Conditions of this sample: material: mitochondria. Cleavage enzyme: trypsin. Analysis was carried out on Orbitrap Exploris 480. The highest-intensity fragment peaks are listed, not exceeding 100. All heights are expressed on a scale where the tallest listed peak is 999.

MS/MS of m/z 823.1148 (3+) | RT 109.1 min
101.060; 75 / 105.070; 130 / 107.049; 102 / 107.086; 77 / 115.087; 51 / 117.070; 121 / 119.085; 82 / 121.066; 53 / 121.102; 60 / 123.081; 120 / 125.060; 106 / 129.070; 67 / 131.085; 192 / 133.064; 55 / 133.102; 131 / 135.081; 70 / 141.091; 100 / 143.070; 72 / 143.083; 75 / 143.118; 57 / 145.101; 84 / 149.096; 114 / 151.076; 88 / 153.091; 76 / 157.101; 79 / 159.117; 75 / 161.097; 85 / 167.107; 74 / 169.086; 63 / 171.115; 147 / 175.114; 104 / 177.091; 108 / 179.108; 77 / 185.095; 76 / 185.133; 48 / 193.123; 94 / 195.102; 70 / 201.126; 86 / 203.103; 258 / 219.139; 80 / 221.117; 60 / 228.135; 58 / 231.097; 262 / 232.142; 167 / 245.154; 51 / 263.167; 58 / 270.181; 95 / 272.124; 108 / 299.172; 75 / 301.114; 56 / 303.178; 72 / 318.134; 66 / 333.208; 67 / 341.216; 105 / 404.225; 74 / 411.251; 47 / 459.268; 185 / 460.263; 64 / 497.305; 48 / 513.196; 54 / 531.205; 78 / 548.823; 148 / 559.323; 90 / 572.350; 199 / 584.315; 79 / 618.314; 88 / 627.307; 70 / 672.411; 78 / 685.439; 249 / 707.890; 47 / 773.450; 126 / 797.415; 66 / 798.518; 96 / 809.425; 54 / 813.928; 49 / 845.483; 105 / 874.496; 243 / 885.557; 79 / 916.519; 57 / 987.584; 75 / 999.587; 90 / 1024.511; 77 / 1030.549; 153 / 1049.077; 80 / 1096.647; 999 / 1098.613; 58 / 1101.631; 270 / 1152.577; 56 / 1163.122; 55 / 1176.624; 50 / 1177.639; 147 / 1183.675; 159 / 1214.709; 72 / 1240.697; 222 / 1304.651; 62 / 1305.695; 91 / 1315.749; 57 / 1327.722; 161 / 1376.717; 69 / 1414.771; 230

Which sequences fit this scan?
AAEVGRPQSQQTINLTTLVVGER
Match probability: 0.99
Alternatives: none close

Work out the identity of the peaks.
y10 (1101.631) | y8 (874.496) | y7 (773.450) | b3 (272.124) | y5 (559.323) | b12-18^2+ (618.314) | y19^2+ (1049.077) | b6 (584.315) | y6 (672.411) | b10 (1024.511) | b2 (143.083) | y9 (987.584) | y11 (1214.709) | b12^2+ (627.307) | b15^2+ (797.415) | y20^2+ (1098.613) | y12 (1315.749) | b11 (1152.577) | y21^2+ (1163.122) | b8 (809.425) | a2 (115.087)

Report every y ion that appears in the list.
y5, y6, y7, y8, y9, y10, y11, y12, y19, y20 and y21.

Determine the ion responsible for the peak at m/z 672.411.
m/z: 672.411 | Ion: y6 | Description: the last 6 residues (LVVGER), charge 1+

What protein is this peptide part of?
Large ribosomal subunit protein uL1m (MRPL1, Q04599), residues 86 to 108.

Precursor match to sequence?
From the calculated m/z, 823.1136, an error of +1.4 ppm follows.